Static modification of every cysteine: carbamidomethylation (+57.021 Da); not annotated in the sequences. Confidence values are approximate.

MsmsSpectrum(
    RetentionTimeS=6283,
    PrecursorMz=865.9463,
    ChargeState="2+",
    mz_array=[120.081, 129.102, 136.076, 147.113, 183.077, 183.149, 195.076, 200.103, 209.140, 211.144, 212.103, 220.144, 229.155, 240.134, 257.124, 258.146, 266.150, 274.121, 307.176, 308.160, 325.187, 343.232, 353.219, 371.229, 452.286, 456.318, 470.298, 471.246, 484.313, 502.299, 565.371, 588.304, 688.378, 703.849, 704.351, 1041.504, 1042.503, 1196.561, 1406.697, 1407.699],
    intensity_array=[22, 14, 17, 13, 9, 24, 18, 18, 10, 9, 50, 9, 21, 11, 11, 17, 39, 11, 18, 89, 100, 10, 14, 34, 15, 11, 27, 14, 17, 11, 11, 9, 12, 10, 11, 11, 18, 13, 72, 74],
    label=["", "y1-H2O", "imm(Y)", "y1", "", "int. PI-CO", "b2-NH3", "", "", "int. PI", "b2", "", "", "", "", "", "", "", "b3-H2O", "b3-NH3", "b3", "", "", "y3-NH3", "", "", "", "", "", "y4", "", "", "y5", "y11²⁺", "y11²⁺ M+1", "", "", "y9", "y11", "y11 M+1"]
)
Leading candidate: NPIPIDETYWNQLK
Certainty: good
Explained intensity: 64%; Organism: Nematostella vectensis; Neutral mass: 1729.878 Da

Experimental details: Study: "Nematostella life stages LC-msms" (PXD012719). Taxonomy: Nematostella vectensis. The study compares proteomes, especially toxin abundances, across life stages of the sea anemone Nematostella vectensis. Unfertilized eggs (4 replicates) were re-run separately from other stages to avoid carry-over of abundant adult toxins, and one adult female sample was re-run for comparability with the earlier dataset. Enzyme: trypsin. Acquisition: HCD on Q Exactive.